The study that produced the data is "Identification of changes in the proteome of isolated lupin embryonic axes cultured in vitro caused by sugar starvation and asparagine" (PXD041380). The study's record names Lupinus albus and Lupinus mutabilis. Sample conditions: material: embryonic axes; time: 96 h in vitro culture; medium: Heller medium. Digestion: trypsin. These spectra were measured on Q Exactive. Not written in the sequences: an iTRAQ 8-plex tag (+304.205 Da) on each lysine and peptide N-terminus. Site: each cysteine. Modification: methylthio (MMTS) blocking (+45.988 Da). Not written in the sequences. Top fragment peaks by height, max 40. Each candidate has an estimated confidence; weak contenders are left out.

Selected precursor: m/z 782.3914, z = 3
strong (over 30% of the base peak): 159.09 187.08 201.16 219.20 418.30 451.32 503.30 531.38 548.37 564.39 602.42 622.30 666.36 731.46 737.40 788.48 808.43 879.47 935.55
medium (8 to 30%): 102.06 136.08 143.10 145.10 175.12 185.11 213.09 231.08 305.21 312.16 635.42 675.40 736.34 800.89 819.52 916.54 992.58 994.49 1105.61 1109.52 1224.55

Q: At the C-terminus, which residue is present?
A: Residue: arginine (R).

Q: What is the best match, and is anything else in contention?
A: LIAEGFGEDDDAAAYSQLR
ID confidence: 99%

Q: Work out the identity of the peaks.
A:
  175.12 y1
  666.36 y5
  737.40 y6
  808.43 y7
  879.47 y8
  994.49 y9
  1109.52 y10
  1224.55 y11
  418.30 b1
  531.38 b2
  602.42 b3
  731.46 b4
  788.48 b5
  935.55 b6
  992.58 b7
  136.08 imm. Y
  305.21 cleaved tag

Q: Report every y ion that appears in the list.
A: y1, y5, y6, y7, y8, y9, y10 and y11.

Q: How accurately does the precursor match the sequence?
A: Theoretical m/z = 782.3903, thus error = +1.4 ppm.

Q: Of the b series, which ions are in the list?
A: b1, b2, b3, b4, b5, b6 and b7.

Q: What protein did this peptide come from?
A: AP-4 complex subunit epsilon (Lalb_Chr16g0391781, A0A6A4P7N1, Lupinus albus), residues 462 to 480 (other genes whose proteins hold it: 1).